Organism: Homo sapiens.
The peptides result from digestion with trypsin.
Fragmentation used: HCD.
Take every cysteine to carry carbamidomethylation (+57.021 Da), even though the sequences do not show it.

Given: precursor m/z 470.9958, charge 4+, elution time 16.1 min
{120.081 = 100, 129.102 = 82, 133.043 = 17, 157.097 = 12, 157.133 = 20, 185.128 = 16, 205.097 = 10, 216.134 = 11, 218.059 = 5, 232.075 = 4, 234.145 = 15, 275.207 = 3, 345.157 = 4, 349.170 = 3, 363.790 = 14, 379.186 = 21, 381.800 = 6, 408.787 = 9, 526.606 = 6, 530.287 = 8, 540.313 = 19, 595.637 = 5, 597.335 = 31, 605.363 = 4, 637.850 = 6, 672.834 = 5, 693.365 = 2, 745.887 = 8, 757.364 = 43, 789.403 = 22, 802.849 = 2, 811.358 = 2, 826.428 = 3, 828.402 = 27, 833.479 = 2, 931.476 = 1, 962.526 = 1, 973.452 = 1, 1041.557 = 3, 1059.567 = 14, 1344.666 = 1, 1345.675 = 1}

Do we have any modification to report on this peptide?
No modifications to list.

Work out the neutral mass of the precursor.
Neutral mass = 4 × (m/z − 1.00728) = 1879.954 Da.

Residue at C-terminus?
K, that is, lysine.

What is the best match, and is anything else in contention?
FGVSSESKPEEVKKDSK
Confidence: 0.99
Runners-up: none

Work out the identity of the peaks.
y2	234.145
y3	349.170
y5	605.363
y7	833.479
y9	1059.567
y9^2+	530.287
y11^2+	637.850
y13^2+	745.887
y14^2+	789.403
y14^3+	526.606
b2	205.097
y1-18	129.102
y2-18	216.134
y9-18	1041.557
y12-18^2+	693.365
immonium F	120.081

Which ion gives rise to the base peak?
That peak, m/z 120.081, is immonium F: the immonium ion of phenylalanine.